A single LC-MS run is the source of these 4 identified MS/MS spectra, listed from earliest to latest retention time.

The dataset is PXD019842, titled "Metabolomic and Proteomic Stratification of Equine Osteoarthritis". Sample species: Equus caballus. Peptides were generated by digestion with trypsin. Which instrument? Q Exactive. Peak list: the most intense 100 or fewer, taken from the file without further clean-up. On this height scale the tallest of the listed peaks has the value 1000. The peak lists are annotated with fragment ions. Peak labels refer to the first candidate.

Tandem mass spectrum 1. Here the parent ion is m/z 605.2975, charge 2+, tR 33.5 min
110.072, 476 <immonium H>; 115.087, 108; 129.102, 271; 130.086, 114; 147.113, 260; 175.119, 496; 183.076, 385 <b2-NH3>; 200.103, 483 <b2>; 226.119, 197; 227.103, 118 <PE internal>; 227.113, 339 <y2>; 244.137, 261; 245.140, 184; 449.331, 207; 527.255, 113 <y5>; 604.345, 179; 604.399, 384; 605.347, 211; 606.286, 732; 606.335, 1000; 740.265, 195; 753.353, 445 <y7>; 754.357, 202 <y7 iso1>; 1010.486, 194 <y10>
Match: AQGSLPEVSNHA
Confidence: 90%
Other candidates: n/a
Matched intensity: 36%

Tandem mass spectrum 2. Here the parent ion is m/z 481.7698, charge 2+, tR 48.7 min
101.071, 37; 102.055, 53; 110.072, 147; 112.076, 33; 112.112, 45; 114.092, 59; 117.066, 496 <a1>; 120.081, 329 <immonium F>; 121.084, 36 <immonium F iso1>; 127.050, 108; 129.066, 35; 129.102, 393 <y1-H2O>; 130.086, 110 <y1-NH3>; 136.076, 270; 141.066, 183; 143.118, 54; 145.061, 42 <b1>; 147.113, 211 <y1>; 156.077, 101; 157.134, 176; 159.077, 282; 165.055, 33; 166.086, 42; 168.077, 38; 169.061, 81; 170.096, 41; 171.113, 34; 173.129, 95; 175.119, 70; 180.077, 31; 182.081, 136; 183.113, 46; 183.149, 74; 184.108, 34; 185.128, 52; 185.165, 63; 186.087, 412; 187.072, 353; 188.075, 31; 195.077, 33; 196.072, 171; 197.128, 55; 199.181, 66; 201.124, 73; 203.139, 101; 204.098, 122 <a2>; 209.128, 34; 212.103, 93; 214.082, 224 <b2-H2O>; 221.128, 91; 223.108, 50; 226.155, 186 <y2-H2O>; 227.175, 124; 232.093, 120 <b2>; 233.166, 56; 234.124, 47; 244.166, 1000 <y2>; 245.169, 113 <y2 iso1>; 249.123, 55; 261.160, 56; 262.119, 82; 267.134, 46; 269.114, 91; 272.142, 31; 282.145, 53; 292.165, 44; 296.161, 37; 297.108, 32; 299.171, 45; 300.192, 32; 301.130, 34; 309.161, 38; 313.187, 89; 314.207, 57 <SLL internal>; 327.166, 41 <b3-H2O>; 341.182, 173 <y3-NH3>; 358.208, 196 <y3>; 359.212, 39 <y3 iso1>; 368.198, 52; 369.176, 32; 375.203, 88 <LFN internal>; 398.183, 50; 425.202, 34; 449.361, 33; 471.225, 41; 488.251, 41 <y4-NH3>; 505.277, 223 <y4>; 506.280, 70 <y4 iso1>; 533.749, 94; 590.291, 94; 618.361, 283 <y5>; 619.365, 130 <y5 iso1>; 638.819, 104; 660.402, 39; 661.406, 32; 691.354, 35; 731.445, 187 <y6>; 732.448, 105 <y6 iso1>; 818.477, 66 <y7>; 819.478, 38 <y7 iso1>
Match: [Carbamidomethyl]-SSLLFNPK
Confidence: 85%
Other candidates: n/a
Matched intensity: 48%

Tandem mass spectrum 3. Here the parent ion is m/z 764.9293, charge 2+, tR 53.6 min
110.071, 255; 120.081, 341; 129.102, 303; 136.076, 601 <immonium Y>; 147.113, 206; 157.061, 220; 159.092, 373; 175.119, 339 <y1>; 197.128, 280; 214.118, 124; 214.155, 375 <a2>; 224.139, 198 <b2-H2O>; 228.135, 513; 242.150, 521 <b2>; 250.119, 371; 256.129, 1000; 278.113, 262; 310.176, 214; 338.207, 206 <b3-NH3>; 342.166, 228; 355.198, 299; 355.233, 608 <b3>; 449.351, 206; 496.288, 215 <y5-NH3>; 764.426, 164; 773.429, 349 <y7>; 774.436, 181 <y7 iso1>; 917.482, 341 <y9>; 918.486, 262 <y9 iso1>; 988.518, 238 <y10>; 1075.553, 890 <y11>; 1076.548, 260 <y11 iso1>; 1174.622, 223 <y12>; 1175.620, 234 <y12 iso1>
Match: QLLVSAGSPYPAVAR
Confidence: 99%
Other candidates: n/a
Matched intensity: 53%

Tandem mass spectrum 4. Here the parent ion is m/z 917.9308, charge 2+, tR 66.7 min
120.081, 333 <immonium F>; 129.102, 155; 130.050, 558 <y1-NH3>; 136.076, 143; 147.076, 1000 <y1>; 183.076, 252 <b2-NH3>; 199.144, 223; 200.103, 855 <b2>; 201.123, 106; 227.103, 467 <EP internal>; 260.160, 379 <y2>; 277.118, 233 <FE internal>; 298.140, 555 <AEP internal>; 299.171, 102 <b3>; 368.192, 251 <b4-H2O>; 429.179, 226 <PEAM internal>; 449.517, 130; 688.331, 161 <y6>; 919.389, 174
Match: AQVSVFEEGAEPEAMLQ
Confidence: 90%
Other candidates: n/a
Matched intensity: 85%